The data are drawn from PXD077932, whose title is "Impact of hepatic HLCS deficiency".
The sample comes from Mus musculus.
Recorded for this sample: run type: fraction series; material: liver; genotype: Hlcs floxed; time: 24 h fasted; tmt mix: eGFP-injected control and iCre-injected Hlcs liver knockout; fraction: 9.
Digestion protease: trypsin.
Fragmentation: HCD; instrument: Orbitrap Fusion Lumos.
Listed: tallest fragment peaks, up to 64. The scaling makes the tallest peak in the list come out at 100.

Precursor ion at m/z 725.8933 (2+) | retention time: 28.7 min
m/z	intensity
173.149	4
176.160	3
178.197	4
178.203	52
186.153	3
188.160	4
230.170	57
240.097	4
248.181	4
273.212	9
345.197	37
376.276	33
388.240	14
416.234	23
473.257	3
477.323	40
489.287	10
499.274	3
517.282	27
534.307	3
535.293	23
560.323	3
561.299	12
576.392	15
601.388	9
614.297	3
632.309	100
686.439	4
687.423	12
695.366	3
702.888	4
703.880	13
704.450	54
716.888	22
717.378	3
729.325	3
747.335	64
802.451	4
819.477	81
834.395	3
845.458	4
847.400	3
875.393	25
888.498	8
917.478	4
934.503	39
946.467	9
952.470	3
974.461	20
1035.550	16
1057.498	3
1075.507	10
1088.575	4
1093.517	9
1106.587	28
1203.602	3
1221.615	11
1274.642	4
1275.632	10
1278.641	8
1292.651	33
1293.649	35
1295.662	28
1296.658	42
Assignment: (+229.16)-DATN(+0.98)DQVTK(+229.16)
Certainty: high, 99%
Theoretical neutral mass: 1449.7717 Da
Precursor error: +0.3 ppm
Matched intensity: 68%
Backbone bonds with an ion: 8 of 8
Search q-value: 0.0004
Organism: Mus musculus
Neutral mass: 1449.772 Da
Fragment matches:
173.149	4	?
176.160	3	?
178.197	4	?
178.203	52	?
186.153	3	?
188.160	4	?
230.170	57	cleaved tag
240.097	4	?
248.181	4	?
273.212	9	?
345.197	37	b1
376.276	33	y1
388.240	14	a2
416.234	23	b2
473.257	3	?
477.323	40	y2
489.287	10	a3
499.274	3	b3-H2O
517.282	27	b3
534.307	3	?
535.293	23	?
560.323	3	?
561.299	12	?
576.392	15	y3
601.388	9	?
614.297	3	b4-H2O
632.309	100	b4
686.439	4	y4-H2O
687.423	12	y4-NH3
695.366	3	?
702.888	4	?
703.880	13	?
704.450	54	y4
716.888	22	precursor-H2O++
717.378	3	precursor-NH3++
729.325	3	b5-H2O
747.335	64	b5
802.451	4	y5-NH3
819.477	81	y5
834.395	3	?
845.458	4	?
847.400	3	a6
875.393	25	b6
888.498	8	?
917.478	4	y6-NH3
934.503	39	y6
946.467	9	a7
952.470	3	?
974.461	20	b7
1035.550	16	y7
1057.498	3	b8-H2O
1075.507	10	b8
1088.575	4	y8-H2O
1093.517	9	?
1106.587	28	y8
1203.602	3	?
1221.615	11	?
1274.642	4	?
1275.632	10	?
1278.641	8	?
1292.651	33	?
1293.649	35	?
1295.662	28	?
1296.658	42	?